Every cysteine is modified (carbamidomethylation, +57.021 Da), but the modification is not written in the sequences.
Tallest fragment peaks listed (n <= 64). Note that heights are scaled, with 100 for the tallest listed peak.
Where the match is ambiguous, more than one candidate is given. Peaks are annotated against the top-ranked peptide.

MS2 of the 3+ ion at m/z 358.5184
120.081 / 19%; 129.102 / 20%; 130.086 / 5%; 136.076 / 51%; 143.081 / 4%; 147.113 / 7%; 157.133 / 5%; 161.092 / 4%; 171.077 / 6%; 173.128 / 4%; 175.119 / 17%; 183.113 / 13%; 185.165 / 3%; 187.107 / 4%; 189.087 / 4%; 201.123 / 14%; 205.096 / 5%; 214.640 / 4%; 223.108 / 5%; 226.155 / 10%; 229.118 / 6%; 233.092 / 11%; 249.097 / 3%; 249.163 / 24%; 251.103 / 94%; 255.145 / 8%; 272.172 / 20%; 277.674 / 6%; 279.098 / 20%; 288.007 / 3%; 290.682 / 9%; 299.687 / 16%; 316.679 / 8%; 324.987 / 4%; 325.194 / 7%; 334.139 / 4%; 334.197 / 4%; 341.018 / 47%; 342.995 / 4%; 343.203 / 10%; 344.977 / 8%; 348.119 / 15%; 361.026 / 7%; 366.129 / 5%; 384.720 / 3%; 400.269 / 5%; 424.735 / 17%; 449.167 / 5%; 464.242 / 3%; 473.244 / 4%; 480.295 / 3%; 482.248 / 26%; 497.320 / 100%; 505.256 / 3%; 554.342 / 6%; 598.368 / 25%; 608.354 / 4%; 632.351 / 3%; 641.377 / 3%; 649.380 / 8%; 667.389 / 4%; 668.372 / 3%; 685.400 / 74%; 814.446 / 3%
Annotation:
- y1, 147.11
- y8++, 473.24
- y1-H2O, 129.10
- y1-NH3, 130.09
- y5-H2O, 632.35
- y5-H2O++, 316.68
- y8-H2O++, 464.24
- b2-NH3, 249.10
- immonium F, 120.08
What it could be:
#1 QHTGINFEK | tentative
Observed mass: 1072.533 Da

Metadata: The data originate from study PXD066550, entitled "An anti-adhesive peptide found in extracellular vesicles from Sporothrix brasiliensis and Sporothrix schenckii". The material is from Sporothrix sp. EVs lyophilized, bead-lysed in 8 M urea, reduced (DTT), alkylated (iodoacetamide), trypsin-digested, stage-tip desalted; nanoLC C18 90-min gradient on Orbitrap Exploris 480, DDA with HCD. The protein sample was treated with trypsin for digestion. Recorded with HCD fragmentation (instrument: Orbitrap Exploris 480).